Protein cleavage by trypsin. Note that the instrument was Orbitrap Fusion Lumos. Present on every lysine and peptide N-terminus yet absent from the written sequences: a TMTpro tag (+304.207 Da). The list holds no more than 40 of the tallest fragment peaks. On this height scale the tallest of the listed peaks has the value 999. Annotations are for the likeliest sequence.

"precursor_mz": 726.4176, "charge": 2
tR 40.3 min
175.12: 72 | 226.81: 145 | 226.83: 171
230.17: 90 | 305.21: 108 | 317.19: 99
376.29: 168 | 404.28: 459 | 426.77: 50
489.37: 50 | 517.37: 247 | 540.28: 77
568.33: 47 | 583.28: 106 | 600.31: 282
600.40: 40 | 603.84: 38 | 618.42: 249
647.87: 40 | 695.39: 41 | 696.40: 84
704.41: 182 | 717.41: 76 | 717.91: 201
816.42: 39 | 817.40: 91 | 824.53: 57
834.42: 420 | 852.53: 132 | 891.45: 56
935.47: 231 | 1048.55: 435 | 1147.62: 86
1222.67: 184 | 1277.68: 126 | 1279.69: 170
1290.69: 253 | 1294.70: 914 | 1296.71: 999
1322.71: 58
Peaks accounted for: 175.12: y1, 317.19: y3, 600.31: y6, 834.42: y8, 935.47: y9, 1048.55: y10, 404.28: b1, 517.37: b2, 618.42: b3, 852.53: b5, 426.77: b5++, 568.33: b8++, 603.84: b9++, 583.28: y6-NH3, 816.42: y8-H2O, 817.40: y8-NH3, 600.40: b3-H2O, 376.29: a1, 489.37: a2, 824.53: a5, 717.41: parent-H2O++, 717.91: parent-NH3++, 305.21: intact tag
Sequences that fit:
* VITPHPGEAAR (0.99)
PTMs: only the fixed ones; Elemental formula: C58[13C]7H107N17[15N]2O18; Monoisotopic mass: 1450.8217 Da; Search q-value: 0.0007; Neutral mass: 1450.821 Da; Residues the ladder does not order: P4-H5, P6-E8